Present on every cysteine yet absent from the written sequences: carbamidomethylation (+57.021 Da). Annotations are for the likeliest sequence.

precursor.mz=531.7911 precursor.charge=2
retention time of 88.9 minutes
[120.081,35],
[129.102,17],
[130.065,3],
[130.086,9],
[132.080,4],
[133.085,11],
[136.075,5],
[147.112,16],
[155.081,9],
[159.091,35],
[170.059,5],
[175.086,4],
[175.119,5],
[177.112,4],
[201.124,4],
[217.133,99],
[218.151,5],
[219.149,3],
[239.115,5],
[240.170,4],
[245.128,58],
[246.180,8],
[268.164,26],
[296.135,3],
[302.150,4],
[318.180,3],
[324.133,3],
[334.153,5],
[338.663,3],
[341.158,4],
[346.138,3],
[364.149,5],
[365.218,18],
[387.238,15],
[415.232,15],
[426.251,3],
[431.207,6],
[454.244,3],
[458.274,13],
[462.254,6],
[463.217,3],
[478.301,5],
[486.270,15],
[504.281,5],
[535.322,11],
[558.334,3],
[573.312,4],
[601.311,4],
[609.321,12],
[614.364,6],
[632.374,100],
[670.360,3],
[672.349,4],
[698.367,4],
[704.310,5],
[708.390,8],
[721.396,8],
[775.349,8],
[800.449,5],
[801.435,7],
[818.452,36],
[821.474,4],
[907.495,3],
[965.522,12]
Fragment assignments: y_1 at 147.112; y_2 at 218.151; y_3 at 365.218; y_4 at 478.301; y_5 at 535.322; y_5(2+) at 268.164; y_6 at 632.374; y_7 at 818.452; y_8 at 965.522; b_2 at 245.128; b_3 at 431.207; b_6 at 698.367; y_1-18 at 129.102; y_1-17 at 130.086; y_2-17 at 201.124; y_7-17 at 801.435; a_2 at 217.133; int. PG at 155.081; int. GLF at 318.180; int. FW at 334.153; int. WPG at 341.158; int. PGLF at 415.232; int. WPGL at 454.244; int. PGLFA at 486.270; F immonium at 120.081; W immonium at 159.091
Top hit: PFWPGLFAK
ID confidence: confident, 99%
Chemical formula: C56H75N11O10; Theoretical neutral mass: 1061.5698 Da; Intensity explained: 73%; Bonds covered: 8 of 8; Organism: Homo sapiens; Precursor neutral mass: 1061.568 Da

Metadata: Source organism: Homo sapiens. Conditions of this sample: run type: fraction series; strain: HEK293; material: cells; dose: 1 mg peptide; fraction: 04. Fragmentation was carried out by HCD.